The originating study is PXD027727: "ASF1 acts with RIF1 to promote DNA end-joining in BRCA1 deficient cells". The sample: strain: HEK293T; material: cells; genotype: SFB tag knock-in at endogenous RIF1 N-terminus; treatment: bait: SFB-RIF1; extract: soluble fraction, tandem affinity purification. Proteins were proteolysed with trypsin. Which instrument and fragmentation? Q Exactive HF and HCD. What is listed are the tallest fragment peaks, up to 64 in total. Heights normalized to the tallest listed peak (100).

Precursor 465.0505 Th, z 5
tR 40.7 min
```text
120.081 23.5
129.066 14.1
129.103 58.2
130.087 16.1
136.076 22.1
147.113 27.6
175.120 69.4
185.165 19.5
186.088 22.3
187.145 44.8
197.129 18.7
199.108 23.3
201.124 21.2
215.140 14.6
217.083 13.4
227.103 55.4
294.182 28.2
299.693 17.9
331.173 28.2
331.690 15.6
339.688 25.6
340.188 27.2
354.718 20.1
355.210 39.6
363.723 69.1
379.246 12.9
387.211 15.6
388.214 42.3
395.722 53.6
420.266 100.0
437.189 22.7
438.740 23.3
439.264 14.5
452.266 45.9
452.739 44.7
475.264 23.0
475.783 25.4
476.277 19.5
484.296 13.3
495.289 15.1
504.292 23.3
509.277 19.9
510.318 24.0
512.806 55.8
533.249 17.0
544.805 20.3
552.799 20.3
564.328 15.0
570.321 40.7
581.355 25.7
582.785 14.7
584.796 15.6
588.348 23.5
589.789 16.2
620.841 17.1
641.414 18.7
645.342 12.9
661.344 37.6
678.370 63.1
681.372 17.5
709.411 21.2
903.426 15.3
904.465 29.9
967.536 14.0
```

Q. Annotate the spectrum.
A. 175.120 [y1 +R], 331.690 [y5++], 395.722 [y6++ +Q], 452.266 [y7++ +I], 544.805 [y9++ +GQ], 379.246 [b3 +KIH], 564.328 [b5 +NA], 678.370 [b6 +N], 339.688 [b6++], 388.214 [b7++ +P], 904.465 [b8 +E], 452.739 [b8++], 509.277 [b9++ +L], 299.693 [y5-CH4SO++], 363.723 [y6-CH4SO++], 387.211 [y6-NH3++], 420.266 [y7-CH4SO++], 512.806 [y9-CH4SO++], 661.344 [b6-NH3], 331.173 [b6-NH3++], 340.188 [internal-PEL], 437.189 [internal-HNAN]

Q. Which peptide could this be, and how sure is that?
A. KIHNANPELTDGQIQAM[Oxidation]LRR
Estimated confidence: very strong
Lower-ranked matches: none in contention

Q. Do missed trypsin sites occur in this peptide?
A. Missed sites: 2, after K1 and R19.

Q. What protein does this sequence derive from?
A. Acetyl-CoA carboxylase 1 (ACACA, Q13085), residues 2231 to 2250.

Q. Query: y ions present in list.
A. y1, y5, y6, y7 and y9.

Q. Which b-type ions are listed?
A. b3, b5, b6, b7, b8 and b9.